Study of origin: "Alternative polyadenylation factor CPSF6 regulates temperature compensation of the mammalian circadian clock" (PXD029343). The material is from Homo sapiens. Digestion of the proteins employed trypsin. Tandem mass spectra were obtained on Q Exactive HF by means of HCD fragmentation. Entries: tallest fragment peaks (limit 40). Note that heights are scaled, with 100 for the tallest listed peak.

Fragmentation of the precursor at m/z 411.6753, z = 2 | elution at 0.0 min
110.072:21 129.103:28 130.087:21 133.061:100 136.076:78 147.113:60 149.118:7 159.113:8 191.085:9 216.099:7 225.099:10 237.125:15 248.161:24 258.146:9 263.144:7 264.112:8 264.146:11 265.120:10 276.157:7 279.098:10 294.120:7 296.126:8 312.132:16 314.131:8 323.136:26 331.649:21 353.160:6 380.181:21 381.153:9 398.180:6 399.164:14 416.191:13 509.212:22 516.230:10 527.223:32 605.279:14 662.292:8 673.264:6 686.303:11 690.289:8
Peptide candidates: {"SSHSQYN": "90%"}
Modifications: none; Theoretical neutral mass: 821.3304 Da; Explained intensity: 52%; Bonds covered: 4 of 6; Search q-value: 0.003; Species: Homo sapiens; Precursor neutral mass: 821.336 Da; Residues whose order the peaks leave open: S1-H3
Interpreted peaks: y1 = 133.061, y2 = 296.126, b3 = 312.132, b4 = 399.164, b5 = 527.223, b5++ = 264.112, b6 = 690.289, y2-NH3 = 279.098, b3-H2O = 294.120, b4-H2O = 381.153, b5-H2O = 509.212, b6-NH3 = 673.264, a6 = 662.292, internal SQ = 216.099, internal SH = 225.099, internal HSQ = 353.160, immonium H = 110.072, immonium Y = 136.076